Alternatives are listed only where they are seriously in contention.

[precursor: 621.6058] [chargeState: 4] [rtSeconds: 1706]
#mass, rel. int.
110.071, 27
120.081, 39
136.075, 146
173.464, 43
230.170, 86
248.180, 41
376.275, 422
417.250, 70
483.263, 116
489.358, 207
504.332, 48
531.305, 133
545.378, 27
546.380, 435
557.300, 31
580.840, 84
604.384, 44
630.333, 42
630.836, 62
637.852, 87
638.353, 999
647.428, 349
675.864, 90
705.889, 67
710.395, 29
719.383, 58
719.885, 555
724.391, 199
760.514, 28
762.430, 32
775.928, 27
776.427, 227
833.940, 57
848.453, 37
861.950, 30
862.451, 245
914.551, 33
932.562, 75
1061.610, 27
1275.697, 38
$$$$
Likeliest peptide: [+229.1629]-K[+229.1629]MDVEVDYLN[+0.9840]GLTGLK[+229.1629] 98%
Monoisotopic mass: 2482.3961 Da; Precursor mass error: -0.8 ppm; Explained intensity: 78%; Bonds covered: 13 of 15; From protein: phenylalanine--tRNA ligase (CTHT_0024970, G0S5P2); Measured neutral mass: 2482.394 Da; Order not fixed by the main ion series: K1-D3
Annotated peaks:
ion	m/z
Imm-Y	136.075
cleaved tag	230.170
y1	376.275
b3++	417.250
y2	489.358
b5++	531.305
y3	546.380
b6++	580.840
b7++	638.353
y4	647.428
b8++	719.885
y5	760.514
b9++	776.427
b10++	833.940
b11++	862.451
b4-H2O	914.551
b4	932.562
b5	1061.610
b7	1275.697

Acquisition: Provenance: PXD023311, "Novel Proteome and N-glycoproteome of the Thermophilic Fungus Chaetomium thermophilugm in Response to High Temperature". The sample material stems from Thermochaetoides thermophila. Sample conditions: strain: CGMCC 3.17990; material: mycelium; medium: CCM medium; time: 3 days growth; temperature: 30, 50 and 55 °C mixed in one TMT set; fraction: 2. Cleavage enzyme: trypsin. The spectra come from Q Exactive Plus, and fragmentation was by HCD.